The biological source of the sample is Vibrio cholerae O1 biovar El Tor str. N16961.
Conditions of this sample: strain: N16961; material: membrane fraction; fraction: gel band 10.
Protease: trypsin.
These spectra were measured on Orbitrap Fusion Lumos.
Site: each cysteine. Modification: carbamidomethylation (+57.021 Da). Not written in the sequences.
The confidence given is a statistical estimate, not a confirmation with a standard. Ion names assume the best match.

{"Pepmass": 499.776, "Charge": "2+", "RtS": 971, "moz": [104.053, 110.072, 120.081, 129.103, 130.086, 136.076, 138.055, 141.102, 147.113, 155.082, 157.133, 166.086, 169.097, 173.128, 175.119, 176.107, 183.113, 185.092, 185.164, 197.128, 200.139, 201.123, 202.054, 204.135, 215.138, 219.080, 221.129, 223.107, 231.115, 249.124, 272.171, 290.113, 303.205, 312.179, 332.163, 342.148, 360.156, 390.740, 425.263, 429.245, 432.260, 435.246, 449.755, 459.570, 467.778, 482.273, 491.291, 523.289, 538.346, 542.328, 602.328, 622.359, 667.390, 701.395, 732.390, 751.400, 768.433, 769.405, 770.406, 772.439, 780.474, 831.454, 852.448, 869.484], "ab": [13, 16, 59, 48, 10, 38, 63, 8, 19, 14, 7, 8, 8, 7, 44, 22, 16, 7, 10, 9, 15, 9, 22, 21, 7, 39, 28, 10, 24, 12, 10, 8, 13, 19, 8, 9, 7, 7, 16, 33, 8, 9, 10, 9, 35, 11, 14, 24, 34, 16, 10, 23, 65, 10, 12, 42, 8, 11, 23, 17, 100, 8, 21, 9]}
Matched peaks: {"780.474": "y6", "667.390": "y5", "175.119": "y1", "219.080": "b2", "467.778": "prec-64^2+", "538.346": "y4", "312.179": "y2", "425.263": "y3", "110.072": "immonium H", "155.082": "b2-64", "104.053": "immonium M", "332.163": "b3", "390.740": "y6^2+"}
Best candidate: AM[Oxidation]IELLHR (prob. 99%)
Molecular formula: C43H75N13O12S; Theoretical neutral mass: 997.5379 Da; Intensity explained: 32%; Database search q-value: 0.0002; Protein's organism: Vibrio cholerae; Observed mass: 997.537 Da
Likely interfering peptide: FTEVGYVGK, charge 2, m/z 500.26; its peaks: y1 147.113, y2 204.135, b2 249.124, y3 303.205, y5 523.289, y6 622.359, y7 751.400, y8 852.448